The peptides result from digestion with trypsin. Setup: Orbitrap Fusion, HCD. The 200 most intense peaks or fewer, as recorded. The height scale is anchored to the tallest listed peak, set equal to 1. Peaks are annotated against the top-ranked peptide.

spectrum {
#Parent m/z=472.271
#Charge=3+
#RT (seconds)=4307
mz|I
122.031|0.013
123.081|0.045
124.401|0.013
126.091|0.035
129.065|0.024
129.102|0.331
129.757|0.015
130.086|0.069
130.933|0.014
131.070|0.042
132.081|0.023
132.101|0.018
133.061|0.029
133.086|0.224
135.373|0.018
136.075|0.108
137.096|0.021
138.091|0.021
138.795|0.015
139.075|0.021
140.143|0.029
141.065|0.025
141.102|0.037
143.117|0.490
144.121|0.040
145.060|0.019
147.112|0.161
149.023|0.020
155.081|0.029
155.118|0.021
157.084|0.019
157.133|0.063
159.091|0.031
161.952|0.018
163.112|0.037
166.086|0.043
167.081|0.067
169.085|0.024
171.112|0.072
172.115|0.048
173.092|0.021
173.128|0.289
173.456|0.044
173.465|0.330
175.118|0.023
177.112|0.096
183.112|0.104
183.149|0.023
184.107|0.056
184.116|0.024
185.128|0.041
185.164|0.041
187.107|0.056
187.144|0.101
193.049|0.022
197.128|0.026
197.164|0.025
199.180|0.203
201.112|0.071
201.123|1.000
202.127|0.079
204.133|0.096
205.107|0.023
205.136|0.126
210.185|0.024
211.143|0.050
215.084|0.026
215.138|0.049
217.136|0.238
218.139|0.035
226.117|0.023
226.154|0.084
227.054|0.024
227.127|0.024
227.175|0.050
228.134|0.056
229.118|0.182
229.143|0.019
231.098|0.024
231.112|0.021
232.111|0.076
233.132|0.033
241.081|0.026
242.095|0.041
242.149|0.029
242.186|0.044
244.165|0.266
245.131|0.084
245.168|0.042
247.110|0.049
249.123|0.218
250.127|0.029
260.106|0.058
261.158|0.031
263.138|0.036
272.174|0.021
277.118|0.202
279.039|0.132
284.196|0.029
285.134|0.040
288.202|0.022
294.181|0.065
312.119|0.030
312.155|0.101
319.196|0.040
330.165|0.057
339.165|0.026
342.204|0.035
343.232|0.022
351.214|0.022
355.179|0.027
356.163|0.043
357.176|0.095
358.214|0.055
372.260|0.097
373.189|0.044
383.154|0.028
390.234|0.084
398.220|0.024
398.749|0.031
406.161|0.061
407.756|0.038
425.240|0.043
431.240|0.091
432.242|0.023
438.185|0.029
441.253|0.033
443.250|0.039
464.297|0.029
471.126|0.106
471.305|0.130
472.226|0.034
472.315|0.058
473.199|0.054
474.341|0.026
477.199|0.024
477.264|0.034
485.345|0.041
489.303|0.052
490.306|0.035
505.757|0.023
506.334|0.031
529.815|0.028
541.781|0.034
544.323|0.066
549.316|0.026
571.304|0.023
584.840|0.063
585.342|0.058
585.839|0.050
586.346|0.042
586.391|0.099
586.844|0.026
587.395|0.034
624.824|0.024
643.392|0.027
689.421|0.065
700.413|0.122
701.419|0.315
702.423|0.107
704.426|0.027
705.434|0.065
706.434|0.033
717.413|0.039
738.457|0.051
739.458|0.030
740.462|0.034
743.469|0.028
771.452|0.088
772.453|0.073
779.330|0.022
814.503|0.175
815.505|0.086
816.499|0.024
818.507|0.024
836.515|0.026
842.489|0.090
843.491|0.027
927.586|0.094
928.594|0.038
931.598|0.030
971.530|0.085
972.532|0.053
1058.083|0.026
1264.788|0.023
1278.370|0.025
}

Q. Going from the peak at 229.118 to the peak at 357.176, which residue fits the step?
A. Between the peaks lies a gap of 128.058, matching glutamine (Q), for which the residue mass is 128.059.

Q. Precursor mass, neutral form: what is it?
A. (m/z − 1.00728) × 3 = 1413.791 Da.

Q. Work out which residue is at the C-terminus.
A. Lysine, i.e. K.

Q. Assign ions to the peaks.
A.
129.102	y1-H2O
130.086	y1-NH3
147.112	y1
201.123	a2
202.127	a2 iso1
226.154	y2-H2O
229.118	b2
244.165	y2
245.168	y2 iso1
312.155	int(IDT-H2O)
330.165	int(IDT)
339.165	b3-H2O
342.204	y6-H2O²⁺
343.232	int(TLK)
351.214	y6²⁺
357.176	b3
358.214	int(MLI)
372.260	y3
373.189	int(LQM)
398.749	y7-H2O²⁺
407.756	y7²⁺
443.250	int(LIDT)
464.297	y8²⁺
485.345	y4
529.815	y9²⁺
584.840	y10-H2O²⁺
585.342	y10-H2O²⁺ iso1
585.839	y10-H2O²⁺ iso2
586.346	y10-H2O²⁺ iso3
586.391	y5
587.395	y5 iso1
701.419	y6
702.423	y6 iso1
814.503	y7
815.505	y7 iso1
927.586	y8
928.594	y8 iso1

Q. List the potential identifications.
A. DLQMLIDTLKPK - 99%

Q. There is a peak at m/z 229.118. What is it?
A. m/z 229.118, ion b2, the first 2 residues (DL), charge 1+.

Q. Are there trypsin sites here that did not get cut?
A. No missed sites.

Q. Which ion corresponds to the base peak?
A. That peak, m/z 201.123, is a2: the first 2 residues (DL), charge 1+, minus CO.

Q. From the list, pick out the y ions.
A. y1, y2, y3, y4, y5, y6, y7, y8 and y9.